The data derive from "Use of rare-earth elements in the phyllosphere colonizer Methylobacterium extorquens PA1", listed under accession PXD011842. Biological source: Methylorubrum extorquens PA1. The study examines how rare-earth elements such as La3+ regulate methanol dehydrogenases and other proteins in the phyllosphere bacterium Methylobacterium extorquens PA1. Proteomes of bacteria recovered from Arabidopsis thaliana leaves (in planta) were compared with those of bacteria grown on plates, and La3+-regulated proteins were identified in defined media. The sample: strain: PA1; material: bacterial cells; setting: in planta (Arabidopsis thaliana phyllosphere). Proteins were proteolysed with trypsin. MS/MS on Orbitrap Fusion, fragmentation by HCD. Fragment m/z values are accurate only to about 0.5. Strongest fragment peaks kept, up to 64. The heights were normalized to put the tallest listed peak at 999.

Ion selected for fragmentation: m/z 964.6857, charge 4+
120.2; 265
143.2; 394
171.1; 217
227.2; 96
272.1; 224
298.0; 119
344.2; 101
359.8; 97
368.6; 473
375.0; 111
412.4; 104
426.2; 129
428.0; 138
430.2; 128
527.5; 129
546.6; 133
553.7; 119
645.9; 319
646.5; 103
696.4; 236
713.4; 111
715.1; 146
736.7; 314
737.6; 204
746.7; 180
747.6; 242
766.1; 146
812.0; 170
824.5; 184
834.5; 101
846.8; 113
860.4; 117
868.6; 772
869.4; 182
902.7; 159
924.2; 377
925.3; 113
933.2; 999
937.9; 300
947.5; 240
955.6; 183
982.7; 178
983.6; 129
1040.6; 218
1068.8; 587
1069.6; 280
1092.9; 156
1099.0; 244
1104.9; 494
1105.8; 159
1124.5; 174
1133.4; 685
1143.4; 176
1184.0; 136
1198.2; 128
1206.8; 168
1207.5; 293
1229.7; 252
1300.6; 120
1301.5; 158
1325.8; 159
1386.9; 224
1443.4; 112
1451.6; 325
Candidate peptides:
- GLTGTDPEAIEGDSTFEGDVENETTPEGGVDPNHRGR | 99%
Molecular formula: C158H243N47O66 | Monoisotopic mass: 3854.7103 Da
Marked peaks:
120.2	imm(F)
143.2	a2
171.1	b2
272.1	b3
368.6	y6^2
426.2	y7^2
430.2	b5
645.9	y12^2
696.4	y13^2
736.7	y6
868.6	y16^2
933.2	y17^2
937.9	b19-18^2
955.6	b10
982.7	y18^2
1068.8	y20^2
1104.9	y31^3
1133.4	y21^2
1206.8	y22^2
1300.6	y24^2
1386.9	y26^2